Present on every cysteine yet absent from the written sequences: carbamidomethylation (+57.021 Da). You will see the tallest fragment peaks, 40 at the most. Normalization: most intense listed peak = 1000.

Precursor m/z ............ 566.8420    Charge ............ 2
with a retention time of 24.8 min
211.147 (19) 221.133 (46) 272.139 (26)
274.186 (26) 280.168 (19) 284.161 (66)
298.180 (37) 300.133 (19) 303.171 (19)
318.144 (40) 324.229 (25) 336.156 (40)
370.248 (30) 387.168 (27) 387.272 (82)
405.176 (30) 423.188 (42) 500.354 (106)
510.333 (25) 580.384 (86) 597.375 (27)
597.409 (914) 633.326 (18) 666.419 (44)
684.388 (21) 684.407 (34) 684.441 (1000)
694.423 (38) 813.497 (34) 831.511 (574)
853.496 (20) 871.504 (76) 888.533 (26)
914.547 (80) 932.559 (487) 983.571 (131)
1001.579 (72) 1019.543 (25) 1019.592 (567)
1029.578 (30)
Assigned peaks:
- y(6), 684.441
- y(5), 597.409
- y(7), 831.511
- y(9), 1019.592
- y(8), 932.559
- y(4), 500.354
- y(5)-NH3, 580.384
- y(3), 387.272
- y(8)-H2O, 914.547
- y(9)-H2O, 1001.579
- b(3)-H2O, 284.161
- STFS internal, 423.188
- STF internal, 336.156
- STF-H2O internal, 318.144
- y(7)-H2O, 813.497
- y(3)-NH3, 370.248
- y(2), 274.186
- PLI internal, 324.229
- b(6), 633.326
Candidates, best first:
1) ISTFSPLIVR [very high]
Modified residues: none | Chemical formula: C53H89N13O14 | Error: +3.8 ppm | Share of listed intensity explained: 85%

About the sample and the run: For digestion, trypsin was used. Instrument of acquisition: timsTOF Pro.